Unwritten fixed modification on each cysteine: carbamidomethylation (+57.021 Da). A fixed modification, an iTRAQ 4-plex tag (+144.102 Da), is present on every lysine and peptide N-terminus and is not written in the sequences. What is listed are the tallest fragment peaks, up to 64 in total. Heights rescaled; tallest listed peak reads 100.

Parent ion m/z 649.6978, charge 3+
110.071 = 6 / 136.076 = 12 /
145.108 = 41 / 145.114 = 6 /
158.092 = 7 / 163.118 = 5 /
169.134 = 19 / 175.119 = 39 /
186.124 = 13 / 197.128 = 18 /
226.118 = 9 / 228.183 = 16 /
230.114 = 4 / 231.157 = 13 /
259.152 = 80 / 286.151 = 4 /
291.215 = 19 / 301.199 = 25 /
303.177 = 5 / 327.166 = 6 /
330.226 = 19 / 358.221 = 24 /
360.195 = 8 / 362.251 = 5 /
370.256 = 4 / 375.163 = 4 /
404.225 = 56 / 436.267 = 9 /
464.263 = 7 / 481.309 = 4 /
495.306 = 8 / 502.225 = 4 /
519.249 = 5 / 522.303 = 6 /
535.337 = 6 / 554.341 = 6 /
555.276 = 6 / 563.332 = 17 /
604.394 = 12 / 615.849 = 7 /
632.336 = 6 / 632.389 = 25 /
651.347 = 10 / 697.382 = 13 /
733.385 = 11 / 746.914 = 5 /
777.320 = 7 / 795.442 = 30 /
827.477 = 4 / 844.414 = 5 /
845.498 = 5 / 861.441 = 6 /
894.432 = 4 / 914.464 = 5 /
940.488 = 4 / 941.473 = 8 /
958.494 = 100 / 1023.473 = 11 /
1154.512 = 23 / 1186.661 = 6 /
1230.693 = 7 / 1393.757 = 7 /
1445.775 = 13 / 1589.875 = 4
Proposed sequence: NVPVYKPQTLDTQR
Certainty: near certain
PTMs: only the fixed ones
Theoretical neutral mass: 1946.0829 Da
Precursor mass error: -5.8 ppm
Share of listed intensity explained: 73%
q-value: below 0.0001
Taxon: Mus musculus
Measured neutral mass: 1946.072 Da
Order not shown by the fragments: none
Assignments: 175.119 -> y1, 303.177 -> y2, 404.225 -> y3, 519.249 -> y4, 632.336 -> y5, 733.385 -> y6, 861.441 -> y7, 958.494 -> y8, 1230.693 -> y9, 615.849 -> y9^2+, 1393.757 -> y10, 697.382 -> y10^2+, 746.914 -> y11^2+, 1589.875 -> y12, 795.442 -> y12^2+, 259.152 -> b1, 358.221 -> b2, 554.341 -> b4, 495.306 -> b6^2+, 158.092 -> y1-NH3, 286.151 -> y2-NH3, 502.225 -> y4-NH3, 844.414 -> y7-NH3, 940.488 -> y8-H2O, 941.473 -> y8-NH3, 231.157 -> a1, 330.226 -> a2, 169.134 -> VP-CO internal, 197.128 -> VP internal, 226.118 -> PQ internal, 230.114 -> QT internal, 327.166 -> PQT internal, 370.256 -> KP internal, 436.267 -> YK internal, 535.337 -> VYK internal, 555.276 -> PQTLD internal, 632.389 -> PVYK internal, 136.076 -> immonium Y, 145.108 -> whole tag

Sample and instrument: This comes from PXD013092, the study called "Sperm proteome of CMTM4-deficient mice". The sample derives from Mus musculus. Experimental condition: material: sperm; itraq mix: Cmtm4 knockout and wild type. Digestion of the proteins employed trypsin. The instrument used was Q Exactive.